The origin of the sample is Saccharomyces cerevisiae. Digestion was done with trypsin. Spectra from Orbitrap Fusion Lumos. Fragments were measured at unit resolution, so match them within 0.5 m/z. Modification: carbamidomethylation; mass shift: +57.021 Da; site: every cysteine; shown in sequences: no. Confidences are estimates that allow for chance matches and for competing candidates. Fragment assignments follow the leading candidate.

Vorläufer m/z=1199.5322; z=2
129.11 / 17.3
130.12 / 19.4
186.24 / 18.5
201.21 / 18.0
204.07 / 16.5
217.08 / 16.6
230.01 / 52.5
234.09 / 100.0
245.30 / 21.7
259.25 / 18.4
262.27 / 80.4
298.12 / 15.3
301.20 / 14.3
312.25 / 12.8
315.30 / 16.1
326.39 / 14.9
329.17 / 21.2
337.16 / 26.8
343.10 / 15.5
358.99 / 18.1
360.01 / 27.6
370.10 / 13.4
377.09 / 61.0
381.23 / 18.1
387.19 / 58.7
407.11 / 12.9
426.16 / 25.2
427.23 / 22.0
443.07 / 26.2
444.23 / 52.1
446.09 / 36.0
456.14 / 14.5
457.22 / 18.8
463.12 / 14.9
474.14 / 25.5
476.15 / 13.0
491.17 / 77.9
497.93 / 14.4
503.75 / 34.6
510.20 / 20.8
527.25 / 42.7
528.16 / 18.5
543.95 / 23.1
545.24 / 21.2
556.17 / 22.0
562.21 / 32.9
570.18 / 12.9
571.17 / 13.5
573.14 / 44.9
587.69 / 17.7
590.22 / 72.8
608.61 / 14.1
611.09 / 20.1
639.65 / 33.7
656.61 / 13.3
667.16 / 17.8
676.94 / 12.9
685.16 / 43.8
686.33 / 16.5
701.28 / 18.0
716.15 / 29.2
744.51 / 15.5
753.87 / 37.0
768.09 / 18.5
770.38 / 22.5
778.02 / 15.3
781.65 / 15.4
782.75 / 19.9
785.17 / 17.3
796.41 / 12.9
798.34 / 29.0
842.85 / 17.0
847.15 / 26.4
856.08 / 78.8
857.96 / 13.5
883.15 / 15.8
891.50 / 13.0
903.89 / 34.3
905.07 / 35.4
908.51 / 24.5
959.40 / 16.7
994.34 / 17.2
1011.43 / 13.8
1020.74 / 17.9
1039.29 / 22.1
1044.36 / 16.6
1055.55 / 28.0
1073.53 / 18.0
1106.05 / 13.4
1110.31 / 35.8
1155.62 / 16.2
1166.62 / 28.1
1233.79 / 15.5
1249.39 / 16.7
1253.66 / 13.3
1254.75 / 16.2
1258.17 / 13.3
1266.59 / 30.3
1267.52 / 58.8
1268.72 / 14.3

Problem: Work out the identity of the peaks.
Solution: 129.11 y1-H2O; 234.09 a2; 262.27 b2; 329.17 y3-H2O; 360.01 b3-NH3; 377.09 b3; 444.23 y4; 463.12 a4; 474.14 b4-NH3; 491.17 b4; 527.25 y5-H3PO4; 528.16 y5-H3PO4 iso1; 562.21 a5; 573.14 b5-NH3; 590.22 b5; 905.07 y15++; 994.34 y8-NH3; 1011.43 y8; 1155.62 y10-H3PO4; 1253.66 y10

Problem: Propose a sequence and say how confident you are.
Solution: NFDNVPAEEEEIKEET(ph)PAEK - 0.99

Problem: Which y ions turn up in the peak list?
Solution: y4, y8, y10 and y15.